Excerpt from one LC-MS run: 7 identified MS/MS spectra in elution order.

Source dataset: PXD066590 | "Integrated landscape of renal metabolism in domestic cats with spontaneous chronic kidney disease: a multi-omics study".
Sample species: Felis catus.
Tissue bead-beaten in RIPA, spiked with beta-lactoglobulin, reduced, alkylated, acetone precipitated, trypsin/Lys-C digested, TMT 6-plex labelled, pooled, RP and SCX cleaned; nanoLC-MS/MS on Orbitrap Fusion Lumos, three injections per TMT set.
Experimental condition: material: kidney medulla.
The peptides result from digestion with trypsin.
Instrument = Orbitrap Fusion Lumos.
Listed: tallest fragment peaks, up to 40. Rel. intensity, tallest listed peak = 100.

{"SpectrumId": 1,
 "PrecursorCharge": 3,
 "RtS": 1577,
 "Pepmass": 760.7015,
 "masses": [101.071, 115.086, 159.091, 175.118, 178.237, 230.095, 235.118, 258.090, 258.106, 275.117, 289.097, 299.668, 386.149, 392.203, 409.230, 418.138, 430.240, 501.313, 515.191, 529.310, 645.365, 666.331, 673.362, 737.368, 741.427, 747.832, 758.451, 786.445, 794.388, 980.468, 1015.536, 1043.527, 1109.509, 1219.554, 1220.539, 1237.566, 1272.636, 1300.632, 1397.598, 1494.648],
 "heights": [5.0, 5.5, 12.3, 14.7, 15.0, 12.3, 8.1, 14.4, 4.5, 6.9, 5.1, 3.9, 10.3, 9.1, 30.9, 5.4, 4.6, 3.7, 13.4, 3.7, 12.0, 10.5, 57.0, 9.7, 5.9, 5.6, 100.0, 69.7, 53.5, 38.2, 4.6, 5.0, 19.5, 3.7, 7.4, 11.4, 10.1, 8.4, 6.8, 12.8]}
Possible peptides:
* RATTVSGIPC[+57.0215]QEWGAQEPHR, secure
Calculated monoisotopic mass: 2279.0865 Da
Cleavages seen: 13 of 19
Fragment matches:
758.451  a8
786.445  b8
673.362  b7
794.388  y7
980.468  y8
409.230  y3
1109.509  y9
175.118  y1
258.090  PC[+57.0215] internal
515.191  PC[+57.0215]QE internal
1494.648  y12
230.095  PC[+57.0215]-CO internal
159.091  imm(W)
645.365  a7
1237.566  y10
666.331  y5
386.149  PC[+57.0215]Q internal
1272.636  a12
737.368  y6
392.203  y3-NH3
1300.632  b12
235.118  PH internal
1220.539  y10-NH3
1397.598  y11
747.832  y12^2
418.138  C[+57.0215]QE internal
289.097  C[+57.0215]Q internal
1043.527  b10
101.071  imm(Q)
1015.536  a10
430.240  b4
258.106  QE internal
299.668  b6-H2O^2
501.313  a5
1219.554  y10-H2O
529.310  b5

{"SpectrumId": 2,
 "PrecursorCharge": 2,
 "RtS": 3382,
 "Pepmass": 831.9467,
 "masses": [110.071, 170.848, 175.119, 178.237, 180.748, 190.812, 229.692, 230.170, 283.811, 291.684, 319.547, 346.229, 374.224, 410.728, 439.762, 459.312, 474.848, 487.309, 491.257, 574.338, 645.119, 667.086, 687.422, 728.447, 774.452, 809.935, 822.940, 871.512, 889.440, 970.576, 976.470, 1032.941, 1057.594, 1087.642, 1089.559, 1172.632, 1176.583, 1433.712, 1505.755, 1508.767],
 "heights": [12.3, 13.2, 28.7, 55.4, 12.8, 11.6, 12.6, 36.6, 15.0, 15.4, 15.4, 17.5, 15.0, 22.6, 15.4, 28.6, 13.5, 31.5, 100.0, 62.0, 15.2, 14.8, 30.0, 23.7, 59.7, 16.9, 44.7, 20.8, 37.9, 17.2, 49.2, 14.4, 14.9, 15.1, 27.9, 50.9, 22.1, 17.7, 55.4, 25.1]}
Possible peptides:
* [+229.1629]-GSLSLSPVSN[+0.9840]TSQR, secure
Calculated monoisotopic mass: 1661.8787 Da
Cleavages seen: 10 of 13
Fragment matches:
491.257  y4
574.338  b4
774.452  b6
1172.632  b10
976.470  y9
822.940  parent-H2O^2
889.440  y8
230.170  intact tag
487.309  b3
687.422  b5
175.119  y1
459.312  a3
1089.559  y10
1176.583  y11
871.512  b7
346.229  a2
970.576  b8
374.224  b2
1057.594  b9

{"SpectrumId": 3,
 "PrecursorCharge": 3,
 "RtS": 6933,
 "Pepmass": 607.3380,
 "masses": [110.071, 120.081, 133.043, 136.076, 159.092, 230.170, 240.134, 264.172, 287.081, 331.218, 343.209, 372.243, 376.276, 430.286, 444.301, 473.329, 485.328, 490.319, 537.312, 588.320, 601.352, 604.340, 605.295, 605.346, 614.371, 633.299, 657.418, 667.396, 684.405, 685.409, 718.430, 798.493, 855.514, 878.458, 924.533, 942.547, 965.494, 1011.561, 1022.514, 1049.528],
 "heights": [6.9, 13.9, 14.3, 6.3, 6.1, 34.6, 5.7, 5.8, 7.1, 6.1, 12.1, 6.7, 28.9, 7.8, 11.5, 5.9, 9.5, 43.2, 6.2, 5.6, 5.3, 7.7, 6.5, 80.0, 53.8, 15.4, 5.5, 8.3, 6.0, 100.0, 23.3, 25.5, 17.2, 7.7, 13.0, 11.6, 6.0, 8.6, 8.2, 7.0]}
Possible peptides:
* [+229.1629]-AALEALGSC[+57.0215]LN[+0.9840]NK[+229.1629], secure
Calculated monoisotopic mass: 1818.9915 Da
Cleavages seen: 11 of 12
Fragment matches:
685.409  b5
605.346  y3
614.371  b4
490.319  y2
230.170  intact tag
376.276  y1
798.493  b6
718.430  y4
855.514  b7
133.043  imm(C(cam))
924.533  b8-H2O
942.547  b8
485.328  b3
667.396  b5-H2O
1022.514  y7
878.458  y5
372.243  b2
965.494  y6
588.320  y3-NH3
657.418  a5

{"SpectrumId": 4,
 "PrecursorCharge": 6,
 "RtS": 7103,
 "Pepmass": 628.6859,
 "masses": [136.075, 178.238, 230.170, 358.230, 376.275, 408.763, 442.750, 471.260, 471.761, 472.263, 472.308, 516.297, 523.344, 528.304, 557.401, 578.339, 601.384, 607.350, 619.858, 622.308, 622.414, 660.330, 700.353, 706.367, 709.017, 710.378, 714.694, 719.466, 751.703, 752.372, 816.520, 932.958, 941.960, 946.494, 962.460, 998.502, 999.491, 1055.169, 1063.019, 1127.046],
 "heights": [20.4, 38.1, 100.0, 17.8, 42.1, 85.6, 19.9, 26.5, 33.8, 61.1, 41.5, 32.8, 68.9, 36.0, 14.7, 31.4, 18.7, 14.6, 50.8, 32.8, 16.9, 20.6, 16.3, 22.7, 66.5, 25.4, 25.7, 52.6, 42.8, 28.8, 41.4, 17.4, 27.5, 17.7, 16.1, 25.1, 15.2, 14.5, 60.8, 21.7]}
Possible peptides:
* [+229.1629]-QMMQVDEHARPQTTLEQLNK[+229.1629]LPPVFK[+229.1629] selected as M+1, probable
Calculated monoisotopic mass: 3765.0678 Da
Cleavages seen: 12 of 25
Fragment matches:
230.170  intact tag
408.763  y5^2
523.344  y2
709.017  b16^3
1063.019  b16^2
719.466  y4
751.703  b17^3
376.275  y1
472.308  NK[+229.1629] internal
816.520  y5
941.960  b14^2
471.260  b2-H2O
998.502  b15^2
1127.046  b17^2
358.230  b1
946.494  b20^3
932.958  b14-H2O^2
622.414  y3
962.460  b6

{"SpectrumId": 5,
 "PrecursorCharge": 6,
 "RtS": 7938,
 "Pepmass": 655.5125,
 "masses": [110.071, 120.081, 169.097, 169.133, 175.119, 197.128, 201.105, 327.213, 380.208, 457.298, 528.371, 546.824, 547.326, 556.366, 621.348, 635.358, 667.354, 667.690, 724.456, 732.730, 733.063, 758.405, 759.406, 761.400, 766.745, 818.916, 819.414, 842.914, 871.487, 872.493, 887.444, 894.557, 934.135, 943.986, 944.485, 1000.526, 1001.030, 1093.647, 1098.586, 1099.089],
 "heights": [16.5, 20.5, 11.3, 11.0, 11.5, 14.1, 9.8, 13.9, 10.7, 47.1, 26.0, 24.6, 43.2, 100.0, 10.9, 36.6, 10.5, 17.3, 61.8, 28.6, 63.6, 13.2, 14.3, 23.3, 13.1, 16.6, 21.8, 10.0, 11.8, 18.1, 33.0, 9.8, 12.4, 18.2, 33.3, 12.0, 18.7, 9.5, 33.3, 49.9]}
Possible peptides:
* [+229.1629]-AVGVPALGFSPMNC[+57.0215]TPVLLHDHDERLHEAVFLR selected as M+1, probable
Calculated monoisotopic mass: 3926.0287 Da
Cleavages seen: 13 of 32
Fragment matches:
556.366  b4
733.063  y18^3+i
724.456  b6
1099.089  y18^2+i
457.298  b3
635.358  y10^2
1098.586  y18^2
944.485  y15^2+i
887.444  y14^2
732.730  y18^3
528.371  a4
761.400  y12^2
819.414  y13^2+i
120.081  imm(F)
1001.030  y16^2+i
943.986  y15^2
872.493  y7+i
667.690  y16^3+i
818.916  y13^2
110.071  imm(H)
197.128  VP internal
1000.526  y16^2
871.487  y7
175.119  y1
169.097  PA internal
169.133  VP-CO internal
667.354  y16^3
894.557  b8

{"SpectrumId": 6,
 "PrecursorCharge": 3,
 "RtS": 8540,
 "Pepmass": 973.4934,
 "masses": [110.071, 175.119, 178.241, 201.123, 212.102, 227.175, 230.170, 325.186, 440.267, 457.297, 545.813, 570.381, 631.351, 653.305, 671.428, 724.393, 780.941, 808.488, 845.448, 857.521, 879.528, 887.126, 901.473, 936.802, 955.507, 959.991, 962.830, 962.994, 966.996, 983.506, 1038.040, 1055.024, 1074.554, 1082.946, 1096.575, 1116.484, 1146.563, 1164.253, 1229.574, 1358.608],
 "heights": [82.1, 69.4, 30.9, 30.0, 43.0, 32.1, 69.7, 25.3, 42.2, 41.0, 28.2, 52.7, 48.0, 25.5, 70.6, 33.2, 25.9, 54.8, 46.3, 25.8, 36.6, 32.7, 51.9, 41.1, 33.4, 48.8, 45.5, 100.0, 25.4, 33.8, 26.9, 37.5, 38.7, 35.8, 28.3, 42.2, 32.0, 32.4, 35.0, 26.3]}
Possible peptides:
* [+229.1629]-NIITHAPNLEN[+0.9840]IELYWNSYNNR, probable
* [+229.1629]-NIITHAPN[+0.9840]LENIELYWNSYNNR, outside chance
The doubt is over which residue is modified.
Calculated monoisotopic mass: 2917.4562 Da
Cleavages seen: 12 of 21
Fragment matches for the leading candidate:
110.071  imm(H)
671.428  b4
230.170  intact tag
175.119  y1
808.488  b5
570.381  b3
845.448  b13^2
212.102  PN internal
440.267  b6^2
1116.484  y8
457.297  b2
879.528  b6
1229.574  y9
724.393  b11^2
227.175  II internal
545.813  b8^2
1358.608  y10
780.941  b12^2
653.305  y5
325.186  PNL internal

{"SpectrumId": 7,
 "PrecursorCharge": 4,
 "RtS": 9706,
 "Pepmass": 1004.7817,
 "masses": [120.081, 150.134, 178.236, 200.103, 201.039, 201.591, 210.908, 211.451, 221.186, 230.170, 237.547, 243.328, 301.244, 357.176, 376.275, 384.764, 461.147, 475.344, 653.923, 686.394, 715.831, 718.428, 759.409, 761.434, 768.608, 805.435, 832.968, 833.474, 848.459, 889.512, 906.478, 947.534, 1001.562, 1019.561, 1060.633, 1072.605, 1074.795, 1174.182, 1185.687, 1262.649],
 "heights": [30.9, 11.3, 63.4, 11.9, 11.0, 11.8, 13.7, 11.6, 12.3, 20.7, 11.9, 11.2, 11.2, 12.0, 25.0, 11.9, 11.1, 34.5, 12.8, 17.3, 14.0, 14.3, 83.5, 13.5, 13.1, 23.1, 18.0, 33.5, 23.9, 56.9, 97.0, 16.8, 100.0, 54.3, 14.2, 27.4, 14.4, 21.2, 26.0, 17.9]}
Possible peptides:
* [+229.1629]-VVSEDFLQDASASTSSLQDLLSAHVLAPWGADVK[+229.1629] selected as M+1, probable
Calculated monoisotopic mass: 4014.0992 Da
Cleavages seen: 10 of 33
Fragment matches:
1001.562  y7
906.478  b6
759.409  b5
1019.561  b7
475.344  y2
120.081  imm(F)
1072.605  y8
1185.687  y9
376.275  y1
230.170  intact tag
1262.649  b9
718.428  y5
357.176  LQD internal
301.244  a1